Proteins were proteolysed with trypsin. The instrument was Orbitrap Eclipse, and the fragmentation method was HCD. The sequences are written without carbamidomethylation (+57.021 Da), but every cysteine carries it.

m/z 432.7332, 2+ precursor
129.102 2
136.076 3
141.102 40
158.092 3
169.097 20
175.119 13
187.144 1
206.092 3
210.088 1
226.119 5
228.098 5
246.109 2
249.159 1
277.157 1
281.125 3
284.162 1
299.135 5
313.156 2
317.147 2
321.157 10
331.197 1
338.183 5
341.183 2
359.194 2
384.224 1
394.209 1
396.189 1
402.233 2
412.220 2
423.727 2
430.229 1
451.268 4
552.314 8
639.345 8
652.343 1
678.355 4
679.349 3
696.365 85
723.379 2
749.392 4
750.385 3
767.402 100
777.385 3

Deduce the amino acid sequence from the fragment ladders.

Precursor: m/z 432.7332; charge: 2+; neutral mass: 863.452 Da.

With water plus a proton (19.018) as the starting point, the y ladder from the C-terminus reads:
y1 175.119: +156.101 = R
y2 338.183: +163.064 = Y
y3 451.268: +113.085 = L/I
y4 552.314: +101.046 = T
y5 639.345: +87.031 = S
y6 696.365: +57.020 = G
y7 767.402: +71.037 = A
Interval from the last y ion to the full peptide (MH+): 97.06 = P

From a start of one proton (1.007), the b ions read from the N-terminal end:
b2 169.097: +168.090 = a gap consistent with A + P
b3 226.119: +57.022 = G
b4 313.156: +87.037 = S

The assignment is PAGSTIYR, and calculation gives its mass as 863.450 Da. These steps cannot tell L from I.

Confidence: confident, 99%
Peak assignments: 767.402 [y7]; 696.365 [y6]; 141.102 [a2]; 169.097 [b2]; 175.119 [y1]; 321.157 [y2-NH3]; 639.345 [y5]; 552.314 [y4]; 228.098 [internal GST-H2O]; 226.119 [b3]; 338.183 [y2]; 451.268 [y3]; 749.392 [y7-H2O]; 678.355 [y6-H2O]; 136.076 [Imm-Y]; 750.385 [y7-NH3]; 158.092 [y1-NH3]; 679.349 [y6-NH3]; 317.147 [internal AGST]; 423.727 [precursor-H2O^2+]; 359.194 [internal GSTI]; 246.109 [internal GST]; 313.156 [b4]; 249.159 [internal IY-CO]; 277.157 [internal IY]; 396.189 [b5-H2O]